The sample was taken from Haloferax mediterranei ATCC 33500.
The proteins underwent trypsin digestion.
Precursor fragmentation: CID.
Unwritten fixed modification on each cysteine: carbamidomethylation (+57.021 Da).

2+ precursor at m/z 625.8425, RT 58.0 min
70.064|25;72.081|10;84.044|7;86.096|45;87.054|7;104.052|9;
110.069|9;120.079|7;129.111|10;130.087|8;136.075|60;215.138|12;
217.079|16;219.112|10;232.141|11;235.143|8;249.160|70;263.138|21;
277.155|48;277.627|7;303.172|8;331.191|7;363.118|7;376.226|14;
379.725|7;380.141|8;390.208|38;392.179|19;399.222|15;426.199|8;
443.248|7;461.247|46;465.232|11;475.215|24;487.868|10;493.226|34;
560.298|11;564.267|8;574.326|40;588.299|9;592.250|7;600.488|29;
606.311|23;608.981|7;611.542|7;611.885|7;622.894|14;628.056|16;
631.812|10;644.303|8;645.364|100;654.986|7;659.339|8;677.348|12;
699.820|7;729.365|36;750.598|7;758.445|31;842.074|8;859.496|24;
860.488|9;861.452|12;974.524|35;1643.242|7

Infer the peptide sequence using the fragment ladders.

The uncharged mass of the precursor at m/z 625.8425 (2+) is 1249.670 Da.

y series read C-terminus first; origin at water plus a proton (19.018):
y2 232.141: +213.123 = a gap that could be G + R, or N + V
y3 303.172: +71.031 = A
y4 390.208: +87.036 = S
y5 461.247: +71.039 = A
y6 574.326: +113.079 = L/I
y7 645.364: +71.038 = A
y8 758.445: +113.081 = L/I
y9 859.496: +101.051 = T
y10 974.524: +115.028 = D
Step from the last y ion to MH+: 276.15 = a gap that could be L/I + Y

From a start of one proton (1.007), the b ions read from the N-terminal end:
b2 277.155: +276.148 = a gap that could be L/I + Y
b3 392.179: +115.024 = D
b4 493.226: +101.047 = T
b5 606.311: +113.085 = L/I
b6 677.348: +71.037 = A

Partial sequence: {276.148}DTLALASA{213.123}. Leu and Ile weigh the same, so both are written L.

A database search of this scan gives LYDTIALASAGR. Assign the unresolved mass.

Gap 276.148 -> LY (276.147)
Gap 213.123 -> GR (213.123)
Total: 1249.667 Da calculated, 1249.670 Da from the precursor.

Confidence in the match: 99%
What each peak is:
m/z 232.141: y2
m/z 303.172: y3
m/z 390.208: y4
m/z 461.247: y5
m/z 574.326: y6
m/z 645.364: y7
m/z 758.445: y8
m/z 379.725: y8^2
m/z 859.496: y9
m/z 974.524: y10
m/z 277.155: b2
m/z 392.179: b3
m/z 493.226: b4
m/z 606.311: b5
m/z 677.348: b6
m/z 560.298: y11-18^2
m/z 475.215: b4-18
m/z 588.299: b5-18
m/z 659.339: b6-18
m/z 249.160: a2
m/z 465.232: a4
m/z 215.138: internal-TI
m/z 217.079: internal-DT
m/z 380.141: internal-YDT
m/z 86.096: immonium L/I
m/z 136.075: immonium Y